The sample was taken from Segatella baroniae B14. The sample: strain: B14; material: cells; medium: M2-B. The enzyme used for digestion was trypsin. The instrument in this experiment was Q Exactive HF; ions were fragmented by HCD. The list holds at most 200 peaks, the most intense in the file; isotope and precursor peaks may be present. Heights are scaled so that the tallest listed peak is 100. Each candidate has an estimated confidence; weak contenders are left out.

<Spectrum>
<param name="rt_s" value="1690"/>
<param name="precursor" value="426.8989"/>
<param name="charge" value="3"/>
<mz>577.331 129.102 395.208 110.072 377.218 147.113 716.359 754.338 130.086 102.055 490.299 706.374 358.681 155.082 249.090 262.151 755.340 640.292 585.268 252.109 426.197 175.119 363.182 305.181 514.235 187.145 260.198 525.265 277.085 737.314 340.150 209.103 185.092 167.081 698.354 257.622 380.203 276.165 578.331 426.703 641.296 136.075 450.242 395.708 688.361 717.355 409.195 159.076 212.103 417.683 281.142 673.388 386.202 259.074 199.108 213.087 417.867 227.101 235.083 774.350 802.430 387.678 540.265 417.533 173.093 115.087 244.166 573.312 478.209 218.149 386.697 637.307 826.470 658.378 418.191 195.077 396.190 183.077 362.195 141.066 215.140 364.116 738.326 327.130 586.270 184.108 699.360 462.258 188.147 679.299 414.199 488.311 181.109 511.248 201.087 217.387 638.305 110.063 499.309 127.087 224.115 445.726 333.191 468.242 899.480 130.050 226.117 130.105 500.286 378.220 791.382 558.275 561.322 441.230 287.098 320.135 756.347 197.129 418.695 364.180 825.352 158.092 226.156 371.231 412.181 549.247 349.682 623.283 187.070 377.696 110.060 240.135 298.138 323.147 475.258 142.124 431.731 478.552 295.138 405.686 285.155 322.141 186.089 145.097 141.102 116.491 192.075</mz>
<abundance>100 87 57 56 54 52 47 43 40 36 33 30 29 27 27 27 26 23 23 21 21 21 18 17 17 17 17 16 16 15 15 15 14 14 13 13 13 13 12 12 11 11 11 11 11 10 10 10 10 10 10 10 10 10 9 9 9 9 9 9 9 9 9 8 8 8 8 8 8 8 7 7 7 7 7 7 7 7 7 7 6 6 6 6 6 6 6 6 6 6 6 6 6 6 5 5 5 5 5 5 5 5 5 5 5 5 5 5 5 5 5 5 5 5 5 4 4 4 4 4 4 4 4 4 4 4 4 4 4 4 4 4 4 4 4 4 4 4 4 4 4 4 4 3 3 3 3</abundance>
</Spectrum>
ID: KNHPEANVEIK
Conf.: 99%
Could also be: nothing close
Modified residues: none | Error: +1.6 ppm | Share of listed intensity explained: 23% | From protein: Putative immunoreactive 43 kDa antigen PG32 (PBR_2501, D8DZE1) | Residues: 301-311 | Observed mass: 1277.675 Da | Peptide ends: one end was not made by the enzyme
Ion assignments: 102.06 imm E | 110.07 imm H | 129.10 y1-H2O | 130.09 y1-NH3 | 130.11 y1-H2O 13C | 147.11 y1 | 226.12 b2-NH3 | 260.20 y2 | 295.14 b5-NH3^2+ | 362.20 b3-H2O | 363.18 b3-NH3 | 371.23 y3-H2O | 380.20 b3 | 387.68 b7-NH3^2+ | 396.19 b7^2+ | 445.73 b8^2+ | 450.24 y8^2+ | 488.31 y4 | 558.28 b10-NH3^2+ | 673.39 y6 | 774.35 b7-NH3 | 791.38 b7 | 802.43 y7 | 899.48 y8